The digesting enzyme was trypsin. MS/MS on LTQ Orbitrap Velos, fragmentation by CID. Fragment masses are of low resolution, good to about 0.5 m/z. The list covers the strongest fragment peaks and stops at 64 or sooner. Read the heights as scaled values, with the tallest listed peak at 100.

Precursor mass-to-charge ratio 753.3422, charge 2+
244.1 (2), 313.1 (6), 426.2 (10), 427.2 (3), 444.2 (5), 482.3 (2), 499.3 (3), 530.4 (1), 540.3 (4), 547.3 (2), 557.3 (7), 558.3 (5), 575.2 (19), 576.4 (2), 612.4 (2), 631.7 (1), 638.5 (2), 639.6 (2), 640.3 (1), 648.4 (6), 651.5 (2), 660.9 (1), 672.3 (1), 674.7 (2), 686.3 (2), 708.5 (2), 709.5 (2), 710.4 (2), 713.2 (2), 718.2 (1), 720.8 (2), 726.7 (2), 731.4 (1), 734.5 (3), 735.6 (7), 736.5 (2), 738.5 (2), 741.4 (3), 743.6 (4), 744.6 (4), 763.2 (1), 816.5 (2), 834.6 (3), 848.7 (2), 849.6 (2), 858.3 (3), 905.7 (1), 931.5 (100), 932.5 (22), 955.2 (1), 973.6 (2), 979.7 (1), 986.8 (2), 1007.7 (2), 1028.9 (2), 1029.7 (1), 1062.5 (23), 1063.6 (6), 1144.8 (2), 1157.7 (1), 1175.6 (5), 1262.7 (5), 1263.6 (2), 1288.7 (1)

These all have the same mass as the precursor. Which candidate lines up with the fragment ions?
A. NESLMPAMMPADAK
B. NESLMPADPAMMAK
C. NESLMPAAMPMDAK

B: NESLMPADPAMMAK. The b and y ion matches total 13 for A, 17 for B and 13 for C.

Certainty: 0.99
Fragment assignments: 648.4 is y6, 931.5 is y9, 1062.5 is y10, 1175.6 is y11, 1262.7 is y12, 244.1 is b2, 444.2 is b4, 575.2 is b5, 858.3 is b8, 816.5 is y8-H2O, 313.1 is b3-H2O, 426.2 is b4-H2O, 557.3 is b5-H2O, 547.3 is a5, 576.4 is b5 13C, 932.5 is y9 13C, 1063.6 is y10 13C, 1263.6 is y12 13C